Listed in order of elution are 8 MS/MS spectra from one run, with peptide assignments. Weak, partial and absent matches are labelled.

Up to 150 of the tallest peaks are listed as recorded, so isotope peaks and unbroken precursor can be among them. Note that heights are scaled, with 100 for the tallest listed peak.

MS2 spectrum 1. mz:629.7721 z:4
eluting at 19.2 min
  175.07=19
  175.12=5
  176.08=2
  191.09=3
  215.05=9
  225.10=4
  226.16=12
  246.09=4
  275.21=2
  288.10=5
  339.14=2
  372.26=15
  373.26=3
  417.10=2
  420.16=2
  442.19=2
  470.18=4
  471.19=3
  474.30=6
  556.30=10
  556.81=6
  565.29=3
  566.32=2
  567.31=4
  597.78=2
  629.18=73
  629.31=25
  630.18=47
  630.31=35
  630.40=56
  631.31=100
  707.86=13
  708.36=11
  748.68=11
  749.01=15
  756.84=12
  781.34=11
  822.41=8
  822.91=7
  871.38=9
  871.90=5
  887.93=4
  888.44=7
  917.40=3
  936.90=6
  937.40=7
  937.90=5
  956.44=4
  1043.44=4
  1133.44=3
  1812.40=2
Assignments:
- 175.07: b(2)
- 176.08: b(2) 13C
- 225.10: internal SH
- 226.16: internal PK
- 246.09: internal MN
- 275.21: y(2)
- 288.10: b(3)-H2O
- 339.14: internal NSH
- 372.26: y(3)
- 373.26: y(3) 13C
- 420.16: b(4)
- 470.18: internal MNSH
- 471.19: internal MNSH 13C
- 556.30: y(10)-H3PO4 2+
- 556.81: y(10)-H3PO4 2+ 13C
- 707.86: y(13)-H3PO4 2+
- 708.36: y(13)-H3PO4 2+ 13C
- 756.84: y(13) 2+
- 781.34: y(20) 3+
- 822.41: y(15)-H3PO4 2+
- 822.91: y(15)-H3PO4 2+ 13C
- 871.38: y(15) 2+
- 887.93: y(16)-H3PO4 2+
- 917.40: b(16) 2+
- 936.90: y(16) 2+
- 937.40: y(16) 2+ 13C
- 937.90: y(16) 2+ 13C2
Suggested sequence: SSMNSHMTQSTDNRQQSGS(ph)PKK (moderate, 75%); or SSMNSHMTQSTDNRQQS(ph)GSPKK (very low, 15%)
The peaks do not settle the modification site.

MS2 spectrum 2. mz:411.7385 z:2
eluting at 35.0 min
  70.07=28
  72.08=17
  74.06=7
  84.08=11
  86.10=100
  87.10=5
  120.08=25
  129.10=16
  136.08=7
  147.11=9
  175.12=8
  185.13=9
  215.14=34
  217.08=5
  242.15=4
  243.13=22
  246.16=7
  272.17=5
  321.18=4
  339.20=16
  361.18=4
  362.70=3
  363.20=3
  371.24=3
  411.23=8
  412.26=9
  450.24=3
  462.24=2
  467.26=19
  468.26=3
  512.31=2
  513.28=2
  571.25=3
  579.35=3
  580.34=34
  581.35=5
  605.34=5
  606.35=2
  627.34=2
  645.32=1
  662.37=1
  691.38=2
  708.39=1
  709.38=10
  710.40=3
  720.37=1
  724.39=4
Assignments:
- 70.07: Imm-P
- 72.08: Imm-V
- 86.10: Imm-L/I
- 87.10: Imm-L/I 13C
- 185.13: b(2)
- 242.15: y(2)
- 339.20: y(3)
- 691.38: y(7)-H2O
- 709.38: y(7)
Suggested sequence: IAEAVPGR(+10) (low, 40%); or LTFDKAK (very low, 5%); or something else (low, 55%)
More than one sequence is compatible with the scan.

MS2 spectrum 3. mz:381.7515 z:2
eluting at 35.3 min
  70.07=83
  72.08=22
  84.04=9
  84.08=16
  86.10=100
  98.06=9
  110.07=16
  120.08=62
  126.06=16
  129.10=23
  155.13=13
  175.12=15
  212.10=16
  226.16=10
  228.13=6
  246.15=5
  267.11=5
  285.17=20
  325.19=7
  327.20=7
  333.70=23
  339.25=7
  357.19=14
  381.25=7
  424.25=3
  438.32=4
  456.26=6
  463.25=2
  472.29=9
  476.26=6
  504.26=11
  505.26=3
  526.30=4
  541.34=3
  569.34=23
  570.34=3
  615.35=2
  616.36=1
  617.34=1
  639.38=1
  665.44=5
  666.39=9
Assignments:
- 72.08: Imm-V
- 86.10: Imm-L/I
- 155.13: y(1)
- 226.16: y(2)
- 325.19: b(3)
- 339.25: y(3)
- 424.25: b(4)
- 438.32: y(4)
Suggested sequence: SR(+10)AVLAK(+8) (low, 40%); or something else (low, 60%)

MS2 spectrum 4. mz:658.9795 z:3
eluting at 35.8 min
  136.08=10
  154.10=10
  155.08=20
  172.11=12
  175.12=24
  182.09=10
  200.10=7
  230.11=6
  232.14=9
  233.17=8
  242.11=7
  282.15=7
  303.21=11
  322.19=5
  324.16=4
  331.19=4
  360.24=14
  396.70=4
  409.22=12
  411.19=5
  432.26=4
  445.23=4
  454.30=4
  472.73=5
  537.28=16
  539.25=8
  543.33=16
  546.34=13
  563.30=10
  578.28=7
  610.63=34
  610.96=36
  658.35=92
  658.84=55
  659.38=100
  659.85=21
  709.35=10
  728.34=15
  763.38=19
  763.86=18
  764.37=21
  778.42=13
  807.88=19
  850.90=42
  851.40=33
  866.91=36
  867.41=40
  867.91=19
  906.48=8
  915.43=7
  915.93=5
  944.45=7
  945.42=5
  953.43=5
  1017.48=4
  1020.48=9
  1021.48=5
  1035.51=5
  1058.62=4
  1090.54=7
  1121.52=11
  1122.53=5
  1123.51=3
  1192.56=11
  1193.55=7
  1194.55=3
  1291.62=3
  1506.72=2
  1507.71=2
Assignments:
- 175.12: y(1)
- 242.11: b(3)
- 303.21: y(2)
- 324.16: internal PPE
- 432.26: y(3)
- 539.25: internal PPEGGT
- 563.30: y(4)
- 578.28: y(16) 3+
- 610.63: y(17) 3+
- 610.96: y(17) 3+ 13C
- 763.38: y(6)
- 866.91: y(16) 2+
- 867.41: y(16) 2+ 13C
- 867.91: y(16) 2+ 13C2
- 915.43: y(17) 2+
- 915.93: y(17) 2+ 13C
- 1020.48: y(8)
- 1021.48: y(8) 13C
- 1121.52: y(9)
- 1122.53: y(9) 13C
- 1192.56: y(10)
- 1193.55: y(10) 13C
- 1194.55: y(10) 13C2
- 1291.62: y(11)
- 1506.72: y(14)
Suggested sequence: SGPPEGGTVATQEAEMEKR selected as M+1 (very high, 99%)

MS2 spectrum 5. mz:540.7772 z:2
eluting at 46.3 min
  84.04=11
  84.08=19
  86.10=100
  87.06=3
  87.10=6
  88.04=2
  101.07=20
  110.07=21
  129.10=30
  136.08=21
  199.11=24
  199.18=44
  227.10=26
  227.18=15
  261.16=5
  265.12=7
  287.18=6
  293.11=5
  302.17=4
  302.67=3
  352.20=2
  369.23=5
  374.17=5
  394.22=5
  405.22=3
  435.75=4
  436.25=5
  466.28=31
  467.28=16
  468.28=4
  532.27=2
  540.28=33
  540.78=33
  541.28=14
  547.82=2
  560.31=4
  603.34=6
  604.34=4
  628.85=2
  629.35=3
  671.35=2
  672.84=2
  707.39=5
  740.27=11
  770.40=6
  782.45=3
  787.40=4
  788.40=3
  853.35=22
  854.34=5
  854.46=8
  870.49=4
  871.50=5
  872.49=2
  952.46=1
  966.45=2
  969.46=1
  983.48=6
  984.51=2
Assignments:
- 84.04: Imm-E-H2O
- 84.08: Imm-K-NH3
- 87.06: Imm-N
- 129.10: y(1)-H2O
- 199.11: a(2)
- 227.10: b(2)
- 261.16: y(2)
- 374.17: b(3)
- 532.27: precursor-NH3 2+
- 540.78: precursor 2+
- 541.28: precursor 2+ 13C
- 560.31: y(5)
- 707.39: y(6)
- 854.46: y(7)
- 966.45: y(8)-NH3
- 983.48: y(8)
Suggested sequence: PEFFNGKNK (high, 85%); or something else (very low, 15%)

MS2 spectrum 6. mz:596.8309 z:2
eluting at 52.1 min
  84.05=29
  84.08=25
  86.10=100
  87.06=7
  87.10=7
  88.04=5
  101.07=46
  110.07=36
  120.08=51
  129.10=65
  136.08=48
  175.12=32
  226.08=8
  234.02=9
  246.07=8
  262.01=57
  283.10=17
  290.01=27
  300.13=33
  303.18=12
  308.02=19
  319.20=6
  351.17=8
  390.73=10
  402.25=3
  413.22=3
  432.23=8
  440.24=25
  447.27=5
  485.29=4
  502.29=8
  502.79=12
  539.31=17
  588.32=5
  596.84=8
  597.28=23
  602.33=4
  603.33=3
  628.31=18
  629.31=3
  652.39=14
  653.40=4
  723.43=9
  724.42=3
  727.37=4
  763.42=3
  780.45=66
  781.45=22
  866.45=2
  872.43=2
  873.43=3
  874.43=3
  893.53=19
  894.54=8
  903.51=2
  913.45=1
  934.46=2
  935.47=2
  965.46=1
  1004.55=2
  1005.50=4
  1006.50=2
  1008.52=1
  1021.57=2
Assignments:
- 84.05: Imm-Q-NH3
- 86.10: Imm-L/I
- 87.06: Imm-N
- 87.10: Imm-L/I 13C
- 101.07: Imm-Q
- 110.07: Imm-H
- 175.12: y(1)
- 283.10: b(3)-NH3
- 300.13: b(3)
- 303.18: y(2)
- 390.73: y(7) 2+
- 413.22: b(4)
- 440.24: y(3)
- 447.27: y(8) 2+
- 502.79: y(9)-NH3 2+
- 539.31: y(4)
- 588.32: precursor-NH3 2+
- 652.39: y(5)
- 653.40: y(5) 13C
- 723.43: y(6)
- 763.42: y(7)-NH3
- 780.45: y(7)
- 781.45: y(7) 13C
- 893.53: y(8)
- 894.54: y(8) 13C
Suggested sequence: GNQLGALVHQR (very high, 99%)

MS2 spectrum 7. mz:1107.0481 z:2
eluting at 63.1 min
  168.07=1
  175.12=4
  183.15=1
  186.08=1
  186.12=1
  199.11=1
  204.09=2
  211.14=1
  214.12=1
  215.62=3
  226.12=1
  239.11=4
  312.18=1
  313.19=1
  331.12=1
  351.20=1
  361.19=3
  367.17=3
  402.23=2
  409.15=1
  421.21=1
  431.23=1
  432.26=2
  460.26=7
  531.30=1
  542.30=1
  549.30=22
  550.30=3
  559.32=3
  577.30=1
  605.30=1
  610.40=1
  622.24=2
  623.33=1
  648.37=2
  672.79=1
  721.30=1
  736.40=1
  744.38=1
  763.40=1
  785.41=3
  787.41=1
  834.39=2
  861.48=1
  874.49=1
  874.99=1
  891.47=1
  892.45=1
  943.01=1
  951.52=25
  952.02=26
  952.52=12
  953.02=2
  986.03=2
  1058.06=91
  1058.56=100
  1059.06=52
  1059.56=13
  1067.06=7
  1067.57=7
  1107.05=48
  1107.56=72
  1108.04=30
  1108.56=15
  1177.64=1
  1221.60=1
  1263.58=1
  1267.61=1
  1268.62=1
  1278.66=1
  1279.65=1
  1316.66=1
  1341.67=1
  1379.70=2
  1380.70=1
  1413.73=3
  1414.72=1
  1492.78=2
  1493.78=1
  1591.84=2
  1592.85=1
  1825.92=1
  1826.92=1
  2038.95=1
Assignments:
- 175.12: y(1)
- 431.23: y(4)
- 605.30: y(6)
- 622.24: b(6)
- 623.33: b(7)-H3PO4
- 721.30: b(7)
- 736.40: b(8)-H3PO4
- 787.41: y(8)-H2O
- 834.39: b(8)
- 874.49: y(17) 2+
- 874.99: y(17) 2+ 13C
- 892.45: y(9)
- 943.01: y(19)-NH3 2+
- 951.52: y(19) 2+
- 952.02: y(19) 2+ 13C
- 952.52: y(19) 2+ 13C2
- 953.02: y(19) 2+ 13C3
- 986.03: y(20)-H3PO4 2+
- 1058.06: precursor-H3PO4 2+
- 1058.56: precursor-H3PO4 2+ 13C
- 1059.06: precursor-H3PO4 2+ 13C2
- 1059.56: precursor-H3PO4 2+ 13C3
- 1107.05: precursor 2+
- 1107.56: precursor 2+ 13C
- 1177.64: y(12)
- 1278.66: y(13)
- 1279.65: y(13) 13C
- 1379.70: y(14)
- 1380.70: y(14) 13C
- 1492.78: y(15)
- 1493.78: y(15) 13C
- 1591.84: y(16)
- 1592.85: y(16) 13C
- 2038.95: b(21)
Suggested sequence: SGS(ph)PGRVLTTTALSTVSSGAQR (high, 95%)

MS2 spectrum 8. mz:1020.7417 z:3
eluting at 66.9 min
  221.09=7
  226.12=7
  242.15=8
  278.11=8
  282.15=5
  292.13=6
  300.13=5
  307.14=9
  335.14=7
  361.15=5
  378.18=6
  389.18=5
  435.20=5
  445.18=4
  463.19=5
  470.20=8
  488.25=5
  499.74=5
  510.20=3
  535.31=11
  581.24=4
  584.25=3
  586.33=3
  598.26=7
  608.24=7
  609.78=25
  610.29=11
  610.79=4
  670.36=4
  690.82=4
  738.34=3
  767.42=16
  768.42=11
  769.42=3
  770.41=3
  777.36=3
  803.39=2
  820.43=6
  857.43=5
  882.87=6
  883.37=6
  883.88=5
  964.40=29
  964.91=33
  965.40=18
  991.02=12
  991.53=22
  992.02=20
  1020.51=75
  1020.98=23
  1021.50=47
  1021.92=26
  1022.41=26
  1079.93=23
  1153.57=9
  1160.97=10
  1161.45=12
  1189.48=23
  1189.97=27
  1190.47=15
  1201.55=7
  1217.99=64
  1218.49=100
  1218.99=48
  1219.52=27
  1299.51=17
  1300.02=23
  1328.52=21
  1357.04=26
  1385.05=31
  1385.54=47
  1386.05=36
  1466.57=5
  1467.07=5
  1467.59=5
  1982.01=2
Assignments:
- 221.09: internal YG
- 278.11: internal YN
- 292.13: b(3)
- 335.14: internal GYN
- 389.18: y(7)-NH3 2+
- 435.20: a(6)
- 445.18: b(6)-H2O
- 463.19: b(6)
- 499.74: y(9) 2+
- 535.31: y(4)
- 609.78: y(11) 2+
- 610.29: y(11) 2+ 13C
- 610.79: y(11) 2+ 13C2
- 777.36: y(7)-NH3
- 882.87: y(16) 2+
- 964.40: y(17) 2+
- 964.91: y(17) 2+ 13C
- 965.40: y(17) 2+ 13C2
- 1189.48: y(21) 2+
- 1189.97: y(21) 2+ 13C
- 1190.47: y(21) 2+ 13C2
- 1217.99: y(22) 2+
- 1218.49: y(22) 2+ 13C
- 1218.99: y(22) 2+ 13C2
- 1299.51: y(23) 2+
- 1300.02: y(23) 2+ 13C
- 1385.05: y(26) 2+
- 1385.54: y(26) 2+ 13C
- 1386.05: y(26) 2+ 13C2
- 1466.57: y(27) 2+
- 1467.07: y(27) 2+ 13C
Suggested sequence: GAYGGGYGGYDDYN(-nh3)GYNDGYGFGSDRFGR (very low, 20%); or GAYGGGYGGYDDYNGYN(-nh3)DGYGFGSDRFGR (very low, 20%); or something else (low, 60%)
The peaks do not settle the modification site.

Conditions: Origin (species): Mus musculus. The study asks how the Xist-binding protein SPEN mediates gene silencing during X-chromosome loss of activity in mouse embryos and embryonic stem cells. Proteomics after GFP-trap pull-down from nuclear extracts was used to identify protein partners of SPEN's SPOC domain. Nuclear extracts from 50 million cells, sonication and Benzonase digestion, overnight GFP-trap magnetic agarose immunoprecipitation, five washes. The sample: material: nuclear extract; extract: GFP-trap immunoprecipitate. Digestion enzyme: trypsin. Instrument: Q Exactive HF-X (fragmentation by HCD).